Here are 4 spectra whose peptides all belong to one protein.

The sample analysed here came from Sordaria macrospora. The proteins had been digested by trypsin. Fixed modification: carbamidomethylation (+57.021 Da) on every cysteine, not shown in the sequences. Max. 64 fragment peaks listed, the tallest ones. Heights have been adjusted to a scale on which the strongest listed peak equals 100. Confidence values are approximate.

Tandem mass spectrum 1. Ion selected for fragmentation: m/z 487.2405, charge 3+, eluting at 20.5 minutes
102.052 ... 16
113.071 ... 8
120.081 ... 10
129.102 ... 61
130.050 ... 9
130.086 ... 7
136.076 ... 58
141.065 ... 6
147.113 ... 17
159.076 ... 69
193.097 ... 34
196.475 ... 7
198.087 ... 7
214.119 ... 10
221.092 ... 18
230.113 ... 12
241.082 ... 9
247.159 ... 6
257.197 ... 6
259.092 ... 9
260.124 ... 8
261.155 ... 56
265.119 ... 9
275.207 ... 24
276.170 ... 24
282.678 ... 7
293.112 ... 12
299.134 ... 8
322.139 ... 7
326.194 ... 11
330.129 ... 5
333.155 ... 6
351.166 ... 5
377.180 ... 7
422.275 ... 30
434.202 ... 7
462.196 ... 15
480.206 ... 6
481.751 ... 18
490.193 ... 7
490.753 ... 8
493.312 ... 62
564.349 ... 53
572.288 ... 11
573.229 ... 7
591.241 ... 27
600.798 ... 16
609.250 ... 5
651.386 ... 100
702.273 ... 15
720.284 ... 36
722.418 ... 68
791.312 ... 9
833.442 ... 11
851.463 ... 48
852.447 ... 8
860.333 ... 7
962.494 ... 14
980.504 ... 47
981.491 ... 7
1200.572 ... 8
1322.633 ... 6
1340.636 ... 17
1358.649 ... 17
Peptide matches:
* TGTGYEEASAAFKK (confidence 0.99)
Annotation: 120.081 [F immonium] | 129.102 [y1-H2O] | 130.086 [y1-NH3] | 136.076 [Y immonium] | 141.065 [b2-H2O] | 147.113 [y1] | 159.076 [b2] | 193.097 [internal GY-CO] | 221.092 [internal GY] | 230.113 [internal ASA] | 241.082 [internal EE-H2O] | 247.159 [y4(2+)] | 257.197 [y2-H2O] | 259.092 [internal EE] | 260.124 [b3] | 265.119 [internal YE-CO] | 275.207 [y2] | 276.170 [internal FK] | 282.678 [y5(2+)] | 293.112 [internal YE] | 299.134 [b4-H2O] | 322.139 [internal TGY] | 326.194 [y6(2+)] | 330.129 [internal EEA] | 377.180 [internal SAAF] | 422.275 [y3] | 462.196 [b5-H2O] | 480.206 [b5] | 481.751 [y9-H2O(2+)] | 490.753 [y9(2+)] | 493.312 [y4] | 564.349 [y5] | 572.288 [y10(2+)] | 591.241 [b6-H2O] | 600.798 [y11(2+)] | 609.250 [b6] | 651.386 [y6] | 720.284 [b7-H2O] | 722.418 [y7] | 791.312 [b8-H2O] | 833.442 [y8-H2O] | 851.463 [y8] | 962.494 [y9-H2O] | 980.504 [y9] | 1340.636 [y13-H2O] | 1358.649 [y13]

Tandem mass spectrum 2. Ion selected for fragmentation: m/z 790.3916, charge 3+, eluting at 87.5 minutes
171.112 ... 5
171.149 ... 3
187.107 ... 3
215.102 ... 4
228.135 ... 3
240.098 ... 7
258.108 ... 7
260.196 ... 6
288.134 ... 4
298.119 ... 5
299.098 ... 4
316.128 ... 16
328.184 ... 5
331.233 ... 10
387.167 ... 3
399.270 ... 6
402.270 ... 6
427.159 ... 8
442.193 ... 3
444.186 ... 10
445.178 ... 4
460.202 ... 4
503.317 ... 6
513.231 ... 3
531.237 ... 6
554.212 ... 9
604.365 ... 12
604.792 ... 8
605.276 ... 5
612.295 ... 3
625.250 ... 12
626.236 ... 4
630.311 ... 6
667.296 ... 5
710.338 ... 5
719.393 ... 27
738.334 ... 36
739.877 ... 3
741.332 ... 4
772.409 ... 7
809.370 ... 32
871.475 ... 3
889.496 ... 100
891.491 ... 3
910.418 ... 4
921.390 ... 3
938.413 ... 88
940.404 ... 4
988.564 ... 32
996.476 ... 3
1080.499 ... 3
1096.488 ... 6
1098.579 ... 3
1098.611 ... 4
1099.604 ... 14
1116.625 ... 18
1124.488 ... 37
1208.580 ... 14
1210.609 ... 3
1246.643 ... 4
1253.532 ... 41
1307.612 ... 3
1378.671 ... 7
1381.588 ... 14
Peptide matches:
* AACHNALAEWEQVVADTTAALK (confidence 0.99)
Annotation: 171.112 [internal VA] | 228.135 [internal QV] | 240.098 [internal EQ-H2O] | 258.108 [internal EQ] | 260.196 [y2] | 288.134 [internal EW-CO] | 298.119 [internal EW-H2O] | 316.128 [internal EW] | 331.233 [y3] | 387.167 [internal AEW] | 402.270 [y4] | 444.186 [internal WEQ] | 503.317 [y5] | 554.212 [b5] | 604.365 [y6] | 625.250 [b6] | 710.338 [a7] | 719.393 [y7] | 738.334 [b7] | 809.370 [b8] | 889.496 [y9] | 910.418 [a9] | 921.390 [b9-NH3] | 938.413 [b9] | 988.564 [y10] | 1098.611 [y11-H2O] | 1099.604 [y11-NH3] | 1116.625 [y11] | 1124.488 [b10] | 1253.532 [b11] | 1381.588 [b12]

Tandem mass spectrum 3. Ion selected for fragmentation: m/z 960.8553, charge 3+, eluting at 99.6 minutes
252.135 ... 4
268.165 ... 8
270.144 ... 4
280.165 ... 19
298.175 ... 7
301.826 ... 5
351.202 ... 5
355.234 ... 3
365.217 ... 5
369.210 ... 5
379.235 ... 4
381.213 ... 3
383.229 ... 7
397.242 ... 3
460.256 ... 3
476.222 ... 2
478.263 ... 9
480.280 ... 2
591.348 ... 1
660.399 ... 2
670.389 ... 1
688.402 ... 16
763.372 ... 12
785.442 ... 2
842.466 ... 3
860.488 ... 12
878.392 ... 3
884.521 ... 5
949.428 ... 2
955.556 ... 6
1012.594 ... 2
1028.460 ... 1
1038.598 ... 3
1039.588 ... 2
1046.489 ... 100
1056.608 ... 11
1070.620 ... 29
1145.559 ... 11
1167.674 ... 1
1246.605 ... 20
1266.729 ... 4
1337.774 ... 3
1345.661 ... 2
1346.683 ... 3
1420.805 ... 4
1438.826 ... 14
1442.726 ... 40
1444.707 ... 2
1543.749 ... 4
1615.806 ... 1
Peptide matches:
* APTIPPPSVPIPVATPVTVPADSSIWDR (confidence 0.99)
Annotation: 252.135 [b3-H2O] | 268.165 [internal PVA] | 270.144 [b3] | 280.165 [internal TPV-H2O] | 298.175 [internal TPV] | 355.234 [a4] | 365.217 [b4-H2O] | 369.210 [internal PVAT] | 381.213 [internal PPSV] | 383.229 [b4] | 397.242 [internal SVPI] | 476.222 [y3] | 478.263 [internal PPPSV] | 480.280 [b5] | 591.348 [internal PPSVPI] | 763.372 [y6] | 842.466 [b9-H2O] | 860.488 [b9] | 878.392 [y7] | 949.428 [y8] | 1028.460 [y9-H2O] | 1046.489 [y9] | 1070.620 [b11] | 1145.559 [y10] | 1167.674 [b12] | 1246.605 [y11] | 1266.729 [b13] | 1337.774 [b14] | 1345.661 [y12] | 1420.805 [b15-H2O] | 1438.826 [b15] | 1442.726 [y13] | 1543.749 [y14]

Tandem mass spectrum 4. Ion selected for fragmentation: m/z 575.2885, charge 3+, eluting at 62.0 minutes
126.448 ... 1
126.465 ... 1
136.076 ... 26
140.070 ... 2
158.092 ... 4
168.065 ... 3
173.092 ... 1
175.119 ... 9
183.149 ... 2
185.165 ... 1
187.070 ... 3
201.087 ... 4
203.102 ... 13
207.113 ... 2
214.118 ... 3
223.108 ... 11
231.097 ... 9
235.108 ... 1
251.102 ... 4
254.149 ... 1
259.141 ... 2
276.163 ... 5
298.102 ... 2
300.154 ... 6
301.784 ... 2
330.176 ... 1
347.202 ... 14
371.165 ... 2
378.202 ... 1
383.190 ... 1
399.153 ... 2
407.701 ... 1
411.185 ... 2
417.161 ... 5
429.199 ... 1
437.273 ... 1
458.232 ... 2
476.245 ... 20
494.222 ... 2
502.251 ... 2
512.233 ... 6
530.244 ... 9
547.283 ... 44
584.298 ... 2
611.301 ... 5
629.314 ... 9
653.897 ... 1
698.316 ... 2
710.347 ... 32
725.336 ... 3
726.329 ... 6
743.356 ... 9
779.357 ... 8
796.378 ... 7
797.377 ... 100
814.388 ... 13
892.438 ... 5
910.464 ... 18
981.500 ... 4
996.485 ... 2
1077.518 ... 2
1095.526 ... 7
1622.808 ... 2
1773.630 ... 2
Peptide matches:
* TEGELVNALSYAEATR (confidence 0.99)
Annotation: 136.076 [Y immonium] | 158.092 [y1-NH3] | 173.092 [internal AT] | 175.119 [y1] | 187.070 [internal EG] | 201.087 [internal AE] | 203.102 [a2] | 207.113 [internal YA-CO] | 214.118 [internal VN] | 223.108 [internal SY-CO] | 231.097 [b2] | 235.108 [internal YA] | 251.102 [internal SY] | 259.141 [y2-NH3] | 276.163 [y2] | 300.154 [internal GEL] | 330.176 [y3-NH3] | 347.202 [y3] | 399.153 [b4-H2O] | 417.161 [b4] | 429.199 [internal EGEL] | 458.232 [y4-H2O] | 476.245 [y4] | 502.251 [a5] | 512.233 [b5-H2O] | 530.244 [b5] | 547.283 [y5] | 611.301 [b6-H2O] | 629.314 [b6] | 710.347 [y6] | 726.329 [b7-NH3] | 743.356 [b7] | 796.378 [b8-H2O] | 797.377 [y7] | 814.388 [b8] | 910.464 [y8] | 981.500 [y9] | 1622.808 [y15]

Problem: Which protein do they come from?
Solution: TOM70 protein (SMACR_07824, A0A8S8ZQ78).

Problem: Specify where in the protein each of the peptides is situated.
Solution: APTIPPPSVPIPVATPVTVPADSSIWDR (2-29), AACHNALAEWEQVVADTTAALK (176-197), TGTGYEEASAAFKK (315-328), TEGELVNALSYAEATR (583-598).

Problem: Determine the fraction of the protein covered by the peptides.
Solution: They cover 13% of the protein, 80 of its 624 residues.